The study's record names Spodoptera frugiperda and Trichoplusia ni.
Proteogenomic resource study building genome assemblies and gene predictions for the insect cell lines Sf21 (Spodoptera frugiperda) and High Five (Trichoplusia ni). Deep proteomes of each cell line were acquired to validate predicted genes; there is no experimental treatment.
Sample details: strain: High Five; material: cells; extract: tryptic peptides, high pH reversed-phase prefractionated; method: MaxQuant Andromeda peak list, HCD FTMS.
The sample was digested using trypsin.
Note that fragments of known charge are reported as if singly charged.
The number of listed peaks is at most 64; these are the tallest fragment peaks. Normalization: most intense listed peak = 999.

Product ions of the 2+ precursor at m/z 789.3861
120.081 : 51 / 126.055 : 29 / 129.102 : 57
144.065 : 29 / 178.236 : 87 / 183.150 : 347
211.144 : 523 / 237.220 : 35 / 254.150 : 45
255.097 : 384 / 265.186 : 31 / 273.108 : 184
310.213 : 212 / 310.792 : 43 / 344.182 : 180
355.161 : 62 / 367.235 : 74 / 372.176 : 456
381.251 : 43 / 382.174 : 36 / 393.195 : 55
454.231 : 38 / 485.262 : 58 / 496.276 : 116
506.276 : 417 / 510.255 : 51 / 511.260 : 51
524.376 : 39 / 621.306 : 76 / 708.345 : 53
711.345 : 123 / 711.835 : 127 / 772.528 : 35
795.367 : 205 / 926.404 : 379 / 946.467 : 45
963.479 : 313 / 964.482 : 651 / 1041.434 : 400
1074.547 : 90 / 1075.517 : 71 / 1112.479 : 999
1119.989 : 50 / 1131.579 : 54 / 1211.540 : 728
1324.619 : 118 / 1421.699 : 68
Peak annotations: y3 = 393.20, y4 = 506.28, y5 = 621.31, y6 = 708.35, y7 = 795.37, y8 = 926.40, y9 = 1041.43, y10 = 1112.48, y11 = 1211.54, y12 = 1324.62, y13 = 1421.70, y13++ = 711.35, b3 = 254.15, b4 = 367.24, a2 = 129.10, internal-PL-CO = 183.15, internal-PL = 211.14, internal-VPL = 310.21, internal-PLVA = 381.25, internal-PLVAD = 496.28
Plausible peptides: {"GVPLVADMSSN[Deamidated]IMSR": "99%"}
Calculated mass: 1576.7589 Da
Mass error: -0.8 ppm
Bonds covered: 11 of 14
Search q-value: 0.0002
Protein's organism: Trichoplusia ni
Residues whose order the peaks leave open: G1-V2, M13-R15